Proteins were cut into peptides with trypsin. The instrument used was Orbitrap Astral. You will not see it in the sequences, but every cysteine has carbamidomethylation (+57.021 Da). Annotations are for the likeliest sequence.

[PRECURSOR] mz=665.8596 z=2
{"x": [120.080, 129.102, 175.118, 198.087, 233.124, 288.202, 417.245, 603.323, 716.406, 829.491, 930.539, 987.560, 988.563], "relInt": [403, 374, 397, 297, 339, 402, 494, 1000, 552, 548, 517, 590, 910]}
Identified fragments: 175.118 -> y1, 198.087 -> b3-18, 288.202 -> y2, 417.245 -> y3, 603.323 -> y4, 716.406 -> y5, 829.491 -> y6, 930.539 -> y7, 987.560 -> y8
Top candidate: AGSQGTLIWELR (0.99)
Elemental formula: C59H95N17O18 | Calculated monoisotopic mass: 1329.7041 Da | Precursor mass error: +0.4 ppm | Share of listed intensity explained: 70% | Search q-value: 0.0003 | Residues whose order the peaks leave open: A1-Q4